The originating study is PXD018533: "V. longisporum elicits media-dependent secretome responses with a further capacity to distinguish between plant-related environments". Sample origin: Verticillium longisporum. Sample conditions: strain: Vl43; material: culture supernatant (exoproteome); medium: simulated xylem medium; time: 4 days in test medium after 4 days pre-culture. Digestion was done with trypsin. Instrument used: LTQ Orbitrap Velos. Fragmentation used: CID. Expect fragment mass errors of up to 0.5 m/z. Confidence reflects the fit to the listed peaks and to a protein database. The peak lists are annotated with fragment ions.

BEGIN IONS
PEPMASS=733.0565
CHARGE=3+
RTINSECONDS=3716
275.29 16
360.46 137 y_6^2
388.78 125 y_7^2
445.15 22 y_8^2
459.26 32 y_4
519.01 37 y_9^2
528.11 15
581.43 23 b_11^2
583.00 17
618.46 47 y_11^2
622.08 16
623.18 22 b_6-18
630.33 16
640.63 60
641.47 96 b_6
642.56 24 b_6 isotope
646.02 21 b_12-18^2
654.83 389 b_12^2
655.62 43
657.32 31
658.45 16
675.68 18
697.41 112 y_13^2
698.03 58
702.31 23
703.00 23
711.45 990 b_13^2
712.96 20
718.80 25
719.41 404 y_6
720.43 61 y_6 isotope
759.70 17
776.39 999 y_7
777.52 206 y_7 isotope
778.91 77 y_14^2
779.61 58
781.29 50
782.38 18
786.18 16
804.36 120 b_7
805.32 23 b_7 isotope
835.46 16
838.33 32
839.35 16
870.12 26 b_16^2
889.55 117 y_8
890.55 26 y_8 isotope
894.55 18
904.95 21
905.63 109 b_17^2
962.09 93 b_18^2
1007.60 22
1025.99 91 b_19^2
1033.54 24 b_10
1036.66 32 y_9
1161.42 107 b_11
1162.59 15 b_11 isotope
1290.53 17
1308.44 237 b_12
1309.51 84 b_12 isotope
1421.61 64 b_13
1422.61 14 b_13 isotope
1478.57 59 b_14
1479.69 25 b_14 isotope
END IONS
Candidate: LAN(deam)DLLYTGAQFLGPYALQK
P(correct): 90%
Modifications: deamidation on N3; Molecular formula: C103H157N23O30; Calculated mass: 2196.1467 Da; Error: +0.5 ppm; Matched intensity: 88%; Backbone bonds with an ion: 12 of 19; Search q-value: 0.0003; Order not fixed by the main ion series: L1-L6, T8-G9, P15-Y16